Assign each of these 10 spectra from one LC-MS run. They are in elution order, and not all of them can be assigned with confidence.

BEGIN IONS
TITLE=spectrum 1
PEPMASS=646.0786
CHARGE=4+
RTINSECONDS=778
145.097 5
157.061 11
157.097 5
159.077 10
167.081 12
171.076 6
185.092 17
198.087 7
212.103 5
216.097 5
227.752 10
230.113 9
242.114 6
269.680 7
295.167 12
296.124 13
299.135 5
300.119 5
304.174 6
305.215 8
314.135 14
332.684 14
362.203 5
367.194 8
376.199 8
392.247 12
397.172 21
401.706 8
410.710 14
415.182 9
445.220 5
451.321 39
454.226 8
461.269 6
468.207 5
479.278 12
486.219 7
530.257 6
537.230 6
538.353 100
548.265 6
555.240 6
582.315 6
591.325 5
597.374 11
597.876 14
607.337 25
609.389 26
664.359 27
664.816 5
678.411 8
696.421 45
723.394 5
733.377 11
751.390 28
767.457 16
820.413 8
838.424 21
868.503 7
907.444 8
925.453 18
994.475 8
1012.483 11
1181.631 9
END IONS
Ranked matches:
* (+304.21)-SSQGSSSSTQSAPSETASASK(+304.21) picked at isotope +1 (prob. 99%)
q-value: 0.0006
Source protein: MYND-type zinc finger-containing chromatin reader ZMYND8 (ZMYND8, Q9ULU4)
Taxon: Homo sapiens
Marked peaks:
ion	m/z
y(1)	451.321
y(2)	538.353
y(2)^2	269.680
y(3)	609.389
y(4)	696.421
y(5)	767.457
y(6)	868.503
y(9)	1181.631
y(9)^2	591.325
b(1)	392.247
b(2)	479.278
b(3)	607.337
b(4)	664.359
b(5)	751.390
b(6)	838.424
b(7)	925.453
b(8)	1012.483
y(4)-H2O	678.411
y(9)-H2O^2	582.315
b(2)-H2O	461.269
b(5)-H2O	733.377
b(6)-H2O	820.413
b(7)-H2O	907.444
b(8)-H2O	994.475
a(5)	723.394
internal PS-CO	157.097
internal SA	159.077
internal PS-H2O	167.081
internal PS	185.092
internal SQ-H2O	198.087
internal TQ-H2O	212.103
internal SQ	216.097
internal TQ	230.113
internal PSE-H2O	296.124
internal PSE	314.135
internal PSET	415.182
internal PSETA	486.219
tag ion	305.215

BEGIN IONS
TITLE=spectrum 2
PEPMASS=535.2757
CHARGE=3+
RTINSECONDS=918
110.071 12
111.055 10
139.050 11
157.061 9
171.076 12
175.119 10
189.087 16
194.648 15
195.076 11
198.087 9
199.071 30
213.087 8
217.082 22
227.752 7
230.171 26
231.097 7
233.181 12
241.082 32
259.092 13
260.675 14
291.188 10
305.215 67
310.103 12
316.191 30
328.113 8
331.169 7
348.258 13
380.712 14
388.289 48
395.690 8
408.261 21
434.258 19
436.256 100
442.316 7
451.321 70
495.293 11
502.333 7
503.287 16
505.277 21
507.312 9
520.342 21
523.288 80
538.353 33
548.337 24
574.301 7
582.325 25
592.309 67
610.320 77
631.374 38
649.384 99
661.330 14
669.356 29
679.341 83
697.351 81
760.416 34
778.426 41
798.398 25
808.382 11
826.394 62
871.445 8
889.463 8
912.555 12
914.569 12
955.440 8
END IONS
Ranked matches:
* (+304.21)-MSSSEEES(-18.01)K(+304.21) (prob. 75%)
* (+304.21)-MSSSEEE(-18.01)SK(+304.21) (prob. 15%)
These differ only in where the modification sits.
Source protein: Tyrosine--tRNA ligase, cytoplasmic (YARS1, P54577)
Taxon: Homo sapiens
Marked peaks (best match):
ion	m/z
y(1)	451.321
y(2)	520.342
y(2)^2	260.675
y(3)	649.384
y(4)	778.426
b(1)	436.256
b(2)	523.288
b(3)	610.320
b(4)	697.351
b(5)	826.394
b(6)	955.440
y(2)-H2O	502.333
y(3)-H2O	631.374
y(3)-H2O^2	316.191
y(4)-H2O	760.416
y(4)-H2O^2	380.712
y(5)-H2O	889.463
b(2)-H2O	505.277
b(3)-H2O	592.309
b(4)-H2O	679.341
b(5)-H2O	808.382
a(1)	408.261
a(2)	495.293
a(3)	582.325
a(4)	669.356
a(5)	798.398
internal ES(-18.01)-CO	171.076
internal SE-CO	189.087
internal ES(-18.01)	199.071
internal SE	217.082
internal EE-CO	231.097
internal EE-H2O	241.082
internal EE	259.092
internal EES(-18.01)-H2O	310.103
internal EES(-18.01)	328.113
tag ion	305.215

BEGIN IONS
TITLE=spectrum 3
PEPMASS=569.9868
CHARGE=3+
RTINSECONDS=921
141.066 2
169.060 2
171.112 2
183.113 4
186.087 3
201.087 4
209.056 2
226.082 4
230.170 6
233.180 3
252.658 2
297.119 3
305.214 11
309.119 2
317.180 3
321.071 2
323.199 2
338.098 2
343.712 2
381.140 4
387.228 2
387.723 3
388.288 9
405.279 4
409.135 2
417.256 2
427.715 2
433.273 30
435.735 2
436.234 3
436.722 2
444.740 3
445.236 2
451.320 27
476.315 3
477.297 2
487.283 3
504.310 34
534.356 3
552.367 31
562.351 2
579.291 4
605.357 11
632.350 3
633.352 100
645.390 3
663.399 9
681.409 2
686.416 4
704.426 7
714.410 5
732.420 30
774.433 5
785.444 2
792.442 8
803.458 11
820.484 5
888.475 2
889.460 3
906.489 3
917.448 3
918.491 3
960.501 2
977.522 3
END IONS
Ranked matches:
* (+304.21)-QAEVANQE(-18.01)TK(+304.21) (prob. 85%)
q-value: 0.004
Source protein: Non-histone chromosomal protein HMG-14 (HMGN1, P05114)
Taxon: Homo sapiens
Marked peaks:
ion	m/z
y(1)	451.320
y(2)	552.367
y(3)	663.399
b(1)	433.273
b(2)	504.310
b(3)	633.352
b(4)	732.420
b(5)	803.458
y(2)-H2O	534.356
y(3)-H2O	645.390
y(3)-H2O^2	323.199
y(4)-NH3	774.433
y(4)-H2O^2	387.228
y(4)-NH3^2	387.723
y(5)-NH3	888.475
y(5)-NH3^2	444.740
b(2)-NH3	487.283
b(4)-H2O	714.410
b(5)-H2O	785.444
a(1)	405.279
a(2)	476.315
a(3)	605.357
a(4)	704.426
internal VA	171.112
internal AN	186.087
internal AE	201.087
tag ion	305.214

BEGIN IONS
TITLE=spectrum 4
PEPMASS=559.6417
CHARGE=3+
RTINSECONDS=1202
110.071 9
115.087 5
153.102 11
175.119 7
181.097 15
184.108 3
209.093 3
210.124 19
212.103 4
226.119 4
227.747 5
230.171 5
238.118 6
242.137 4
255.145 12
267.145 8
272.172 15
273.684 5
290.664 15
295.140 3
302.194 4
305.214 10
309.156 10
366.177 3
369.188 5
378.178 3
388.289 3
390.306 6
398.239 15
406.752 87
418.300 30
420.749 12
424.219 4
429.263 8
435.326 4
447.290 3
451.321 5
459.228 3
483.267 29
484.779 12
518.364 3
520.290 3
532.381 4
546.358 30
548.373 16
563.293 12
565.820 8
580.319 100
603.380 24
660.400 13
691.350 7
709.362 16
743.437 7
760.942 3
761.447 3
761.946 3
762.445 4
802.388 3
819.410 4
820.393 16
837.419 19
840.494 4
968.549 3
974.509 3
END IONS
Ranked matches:
* (+304.21)-LQGGT(-18.01)PQEPPNPR (prob. 75%)
Marked peaks:
ion	m/z
y(1)	175.119
y(2)	272.172
y(4)	483.267
y(4)^2	242.137
y(5)	580.319
y(5)^2	290.664
y(6)	709.362
y(7)	837.419
b(1)	418.300
b(2)	546.358
b(3)	603.380
b(4)	660.400
b(5)	743.437
b(6)	840.494
b(7)	968.549
y(2)-NH3	255.145
y(3)-NH3	369.188
y(5)-NH3	563.293
y(6)-H2O	691.350
y(7)-H2O	819.410
y(7)-NH3	820.393
y(8)-NH3^2	459.228
a(1)	390.306
a(2)	518.364
internal T(-18.01)P-CO	153.102
internal T(-18.01)P	181.097
internal PN-CO	184.108
internal PN	212.103
internal PQ	226.119
internal GT(-18.01)P	238.118
internal GGT(-18.01)P	295.140
internal T(-18.01)PQ	309.156
internal GT(-18.01)PQ	366.177
tag ion	305.214

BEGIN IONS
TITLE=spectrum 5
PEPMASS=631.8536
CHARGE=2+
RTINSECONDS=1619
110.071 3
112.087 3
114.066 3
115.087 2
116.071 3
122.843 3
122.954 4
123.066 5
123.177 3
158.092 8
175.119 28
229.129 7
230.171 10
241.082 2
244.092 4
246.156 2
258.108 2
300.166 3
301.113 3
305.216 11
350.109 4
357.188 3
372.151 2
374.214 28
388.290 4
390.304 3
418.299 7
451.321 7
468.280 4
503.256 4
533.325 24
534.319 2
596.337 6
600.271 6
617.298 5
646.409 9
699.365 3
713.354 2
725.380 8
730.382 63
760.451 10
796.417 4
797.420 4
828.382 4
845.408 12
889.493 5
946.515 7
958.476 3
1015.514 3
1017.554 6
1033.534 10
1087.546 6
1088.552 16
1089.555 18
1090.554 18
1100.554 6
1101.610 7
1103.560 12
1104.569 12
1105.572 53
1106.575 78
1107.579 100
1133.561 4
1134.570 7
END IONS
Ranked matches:
* (+304.21)-LDINEGAAR (prob. 99%)
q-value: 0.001
Source protein: EF-hand domain-containing protein D1 (EFHD1, Q9BUP0)
Taxon: Homo sapiens
Marked peaks:
ion	m/z
y(1)	175.119
y(2)	246.156
y(4)	374.214
y(5)	503.256
y(6)	617.298
y(7)	730.382
y(8)	845.408
b(1)	418.299
b(2)	533.325
b(3)	646.409
b(4)	760.451
b(5)	889.493
b(6)	946.515
b(7)	1017.554
y(1)-NH3	158.092
y(2)-NH3	229.129
y(3)-NH3	300.166
y(4)-NH3	357.188
y(6)-NH3	600.271
y(7)-NH3	713.354
y(8)-NH3	828.382
a(1)	390.304
internal EGA	258.108
internal NEG	301.113
internal NEGA	372.151
immonium R-NH3	112.087
tag ion	305.216

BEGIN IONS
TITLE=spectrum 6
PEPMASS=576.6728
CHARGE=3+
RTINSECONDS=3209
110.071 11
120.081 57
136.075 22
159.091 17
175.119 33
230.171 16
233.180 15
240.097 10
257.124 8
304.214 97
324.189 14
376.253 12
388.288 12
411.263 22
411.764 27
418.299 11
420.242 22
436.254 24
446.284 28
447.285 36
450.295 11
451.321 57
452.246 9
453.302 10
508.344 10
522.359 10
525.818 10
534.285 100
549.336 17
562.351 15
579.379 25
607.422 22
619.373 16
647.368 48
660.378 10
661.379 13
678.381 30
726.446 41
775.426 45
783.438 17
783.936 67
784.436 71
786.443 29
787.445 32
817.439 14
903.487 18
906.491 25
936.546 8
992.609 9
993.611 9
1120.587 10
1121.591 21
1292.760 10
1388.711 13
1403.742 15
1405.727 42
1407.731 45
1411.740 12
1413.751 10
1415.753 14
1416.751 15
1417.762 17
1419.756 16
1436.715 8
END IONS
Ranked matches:
* (+304.21)-MLELDVDK(+304.21)R picked at isotope +1 (prob. 99%)
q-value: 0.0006
Source protein: Mitogen-activated protein kinase 13 (MAPK13, O15264)
Taxon: Homo sapiens
Marked peaks:
ion	m/z
y(1)	175.119
y(2)	607.422
y(2)^2	304.214
y(4)^2	411.263
y(5)	936.546
b(1)	436.254
b(2)	549.336
b(3)	678.381
b(5)	906.491
b(7)	1120.587
y(4)^2+i	411.764
b(7)+i	1121.591

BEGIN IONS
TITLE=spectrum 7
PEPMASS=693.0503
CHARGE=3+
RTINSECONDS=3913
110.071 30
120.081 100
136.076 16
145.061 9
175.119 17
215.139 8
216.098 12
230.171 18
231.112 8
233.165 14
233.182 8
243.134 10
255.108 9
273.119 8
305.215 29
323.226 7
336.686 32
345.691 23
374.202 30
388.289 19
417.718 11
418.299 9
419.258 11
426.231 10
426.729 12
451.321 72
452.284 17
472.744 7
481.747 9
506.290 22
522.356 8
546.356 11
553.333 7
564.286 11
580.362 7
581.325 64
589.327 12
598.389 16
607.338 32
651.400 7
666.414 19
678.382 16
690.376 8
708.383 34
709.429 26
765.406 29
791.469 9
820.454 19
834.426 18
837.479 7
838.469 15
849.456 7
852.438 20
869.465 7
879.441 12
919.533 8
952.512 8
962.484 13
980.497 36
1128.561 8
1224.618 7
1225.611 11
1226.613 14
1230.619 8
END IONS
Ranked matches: unassigned

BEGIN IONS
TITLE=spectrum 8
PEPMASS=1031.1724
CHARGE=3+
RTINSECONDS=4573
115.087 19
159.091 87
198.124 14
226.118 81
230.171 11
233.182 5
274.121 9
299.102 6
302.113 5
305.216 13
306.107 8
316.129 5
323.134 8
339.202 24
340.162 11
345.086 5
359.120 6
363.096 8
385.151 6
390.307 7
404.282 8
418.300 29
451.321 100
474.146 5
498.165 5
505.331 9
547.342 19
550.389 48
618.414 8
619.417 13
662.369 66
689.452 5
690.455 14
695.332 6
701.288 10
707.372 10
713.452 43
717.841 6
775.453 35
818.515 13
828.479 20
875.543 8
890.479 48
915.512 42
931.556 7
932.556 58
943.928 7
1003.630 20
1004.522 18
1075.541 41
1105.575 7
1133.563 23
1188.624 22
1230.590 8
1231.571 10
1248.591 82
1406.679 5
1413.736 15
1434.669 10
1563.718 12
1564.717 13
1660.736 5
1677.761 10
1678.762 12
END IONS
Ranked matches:
* (+304.21)-IEDIDNEDWENPQLC(+57.02)SDYVK(+304.21) picked at isotope +1 (prob. 98%)
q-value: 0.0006
Source protein: G2/mitotic-specific cyclin-B2 (CCNB2, O95067)
Taxon: Homo sapiens
Marked peaks:
ion	m/z
y(1)	451.321
y(2)	550.389
y(3)	713.452
y(4)	828.479
y(5)	915.512
y(6)	1075.541
y(7)	1188.624
y(9)	1413.736
y(9)^2	707.372
b(1)	418.300
b(2)	547.342
b(3)	662.369
b(4)	775.453
b(5)	890.479
b(6)	1004.522
b(7)	1133.563
b(8)	1248.591
b(9)	1434.669
b(10)	1563.718
b(11)	1677.761
b(8)-H2O	1230.590
b(8)-NH3	1231.571
b(11)-NH3	1660.736
a(1)	390.307
a(7)	1105.575
a(9)	1406.679
internal PQ-CO	198.124
internal PQ	226.118
internal LC(+57.02)	274.121
internal DW	302.113
internal WE	316.129
internal PQL	339.202
internal NPQ	340.162
internal C(+57.02)SD-H2O	345.086
internal DNE	359.120
internal C(+57.02)SD	363.096
internal DNED	474.146
internal PQLC(+57.02)SD	701.288
immonium W	159.091
tag ion	305.216
b(10)+i	1564.717
b(11)+i	1678.762

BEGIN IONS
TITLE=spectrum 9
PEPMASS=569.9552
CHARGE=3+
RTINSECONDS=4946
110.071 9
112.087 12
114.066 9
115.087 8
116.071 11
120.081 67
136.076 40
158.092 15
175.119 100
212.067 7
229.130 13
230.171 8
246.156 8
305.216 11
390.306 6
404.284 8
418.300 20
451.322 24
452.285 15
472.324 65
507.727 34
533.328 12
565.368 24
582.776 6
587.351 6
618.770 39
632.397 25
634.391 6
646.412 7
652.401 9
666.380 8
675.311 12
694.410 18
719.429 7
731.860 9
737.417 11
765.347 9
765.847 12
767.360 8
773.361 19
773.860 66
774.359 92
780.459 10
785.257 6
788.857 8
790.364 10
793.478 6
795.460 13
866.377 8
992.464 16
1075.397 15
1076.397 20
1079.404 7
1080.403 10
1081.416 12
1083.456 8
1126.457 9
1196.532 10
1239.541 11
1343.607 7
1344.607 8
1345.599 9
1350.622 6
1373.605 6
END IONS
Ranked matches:
* (+304.21)-FLEMC(+57.02)NDLLAR with a sodium ion in place of a proton (+21.982 Da); the site is not settled (prob. 90%)
Source protein: Heat shock 70 kDa protein 4 (HSPA4, P34932)
Taxon: Homo sapiens
Marked peaks:
ion	m/z
y(1)	175.119
y(2)	246.156
y(4)	472.324
y(8)^2	507.727
b(1)	452.285
b(2)	565.368
b(3)	694.410
y(1)-NH3	158.092
y(2)-NH3	229.130
y(7)-NH3	866.377
y(9)-NH3	1126.457
y(10)-NH3	1239.541
immonium R-NH3	112.087
immonium F	120.081
tag ion	305.216

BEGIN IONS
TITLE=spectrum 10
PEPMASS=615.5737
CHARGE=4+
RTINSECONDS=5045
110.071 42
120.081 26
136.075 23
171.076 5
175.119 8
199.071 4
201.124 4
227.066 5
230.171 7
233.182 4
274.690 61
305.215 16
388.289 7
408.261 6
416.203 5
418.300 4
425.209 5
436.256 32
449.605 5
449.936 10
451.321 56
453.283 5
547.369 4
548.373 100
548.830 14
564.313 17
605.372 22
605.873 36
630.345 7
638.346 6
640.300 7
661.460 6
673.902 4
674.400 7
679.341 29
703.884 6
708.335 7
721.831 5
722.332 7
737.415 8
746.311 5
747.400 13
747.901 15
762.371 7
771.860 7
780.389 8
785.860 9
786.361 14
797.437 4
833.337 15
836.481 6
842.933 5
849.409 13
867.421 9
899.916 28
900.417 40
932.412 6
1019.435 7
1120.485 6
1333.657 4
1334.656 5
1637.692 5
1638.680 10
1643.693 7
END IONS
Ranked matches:
* (+304.21)-MQDTSVSFGYQLDLPK(+304.21) with a sodium ion in place of a proton (+21.982 Da) (unlocalised) (prob. 90%)
Source protein: Mitochondrial import receptor subunit TOM40 homolog (TOMM40, O96008)
Taxon: Homo sapiens
Marked peaks:
ion	m/z
y(1)	451.321
y(2)	548.373
y(2)^2	274.690
y(3)	661.460
y(8)^2	630.345
y(9)^2	703.884
y(10)^2	747.400
b(1)	436.256
b(2)	564.313
b(3)	679.341
b(4)	780.389
b(5)	867.421
b(4)-H2O	762.371
b(5)-H2O	849.409
a(1)	408.261
immonium F	120.081
immonium Y	136.075
tag ion	305.215
y(10)^2+i	747.901

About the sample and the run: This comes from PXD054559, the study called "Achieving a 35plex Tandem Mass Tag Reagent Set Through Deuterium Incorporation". Sample from Homo sapiens. Experimental condition: material: cells. Peptides were generated by digestion with trypsin. Peptide fragmentation: HCD.